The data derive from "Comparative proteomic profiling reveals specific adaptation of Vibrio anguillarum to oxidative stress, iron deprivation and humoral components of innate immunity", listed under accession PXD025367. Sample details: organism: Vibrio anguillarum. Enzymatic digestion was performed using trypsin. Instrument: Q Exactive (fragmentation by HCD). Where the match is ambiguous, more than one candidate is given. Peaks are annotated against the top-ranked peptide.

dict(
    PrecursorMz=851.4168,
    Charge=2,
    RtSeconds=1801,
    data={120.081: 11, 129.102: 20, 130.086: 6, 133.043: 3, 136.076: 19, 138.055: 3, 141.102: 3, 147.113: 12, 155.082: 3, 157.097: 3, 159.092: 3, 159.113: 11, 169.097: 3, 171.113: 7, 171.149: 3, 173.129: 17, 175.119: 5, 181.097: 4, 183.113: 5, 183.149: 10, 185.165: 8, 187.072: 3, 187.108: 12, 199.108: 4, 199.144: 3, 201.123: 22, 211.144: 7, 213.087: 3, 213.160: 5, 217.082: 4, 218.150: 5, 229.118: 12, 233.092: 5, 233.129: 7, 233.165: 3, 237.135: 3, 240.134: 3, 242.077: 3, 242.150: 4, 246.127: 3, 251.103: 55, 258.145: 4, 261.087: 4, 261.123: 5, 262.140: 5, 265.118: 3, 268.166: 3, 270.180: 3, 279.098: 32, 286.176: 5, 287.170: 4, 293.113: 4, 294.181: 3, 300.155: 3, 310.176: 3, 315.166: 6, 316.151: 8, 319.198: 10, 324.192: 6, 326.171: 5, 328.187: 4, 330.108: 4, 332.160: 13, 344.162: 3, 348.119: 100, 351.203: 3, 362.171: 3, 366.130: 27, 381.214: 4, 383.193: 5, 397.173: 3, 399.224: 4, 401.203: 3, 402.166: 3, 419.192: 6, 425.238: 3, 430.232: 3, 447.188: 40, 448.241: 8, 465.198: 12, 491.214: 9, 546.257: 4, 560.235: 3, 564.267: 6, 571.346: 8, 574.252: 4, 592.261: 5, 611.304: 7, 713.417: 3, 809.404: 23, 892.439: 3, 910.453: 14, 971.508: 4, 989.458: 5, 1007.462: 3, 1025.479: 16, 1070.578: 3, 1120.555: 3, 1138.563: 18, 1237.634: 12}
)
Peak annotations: 147.113: y1 +K; 218.150: y2 +A; 319.198: y3 +T; 448.241: y4 +E; 611.304: y5 +Y; 809.404: y7 +PT; 910.453: y8 +T; 1025.479: y9 +D; 1138.563: y10 +I; 1237.634: y11 +V; 279.098: b2 +DY; 366.130: b3 +S; 465.198: b4 +V; 564.267: b5 +V; 129.102: y1-18; 130.086: y1-17; 201.123: y2-17; 430.232: y4-18; 892.439: y8-18; 1007.462: y9-18; 1120.555: y10-18; 261.087: b2-18; 348.119: b3-18; 447.188: b4-18; 546.257: b5-18; 251.103: a2; 159.113: int(SV-28); 169.097: int(SV-18); 171.113: int(TP-28); 171.149: int(VV-28); 181.097: int(TP-18); 185.165: int(VI-28); 187.108: int(SV); 199.108: int(TP); 199.144: int(VV); 213.160: int(VI); 217.082: int(DT); 229.118: int(ID); 265.118: int(TY); 268.166: int(SVV-18); 286.176: int(SVV); 293.113: int(YE); 300.155: int(TPT); 328.187: int(VID); 344.162: int(PTY-18); 362.171: int(PTY); 491.214: int(PTYE); 592.261: int(PTYET); 136.076: Imm-Y
Candidate: DYSVVIDTPTYETAK [99%]
PTMs: none; Elemental formula: C76H116N16O28; Theoretical neutral mass: 1700.8145 Da; Precursor mass error: +2.7 ppm; Share of listed intensity explained: 71%; Order not fixed by the main ion series: D1-Y2, P9-T10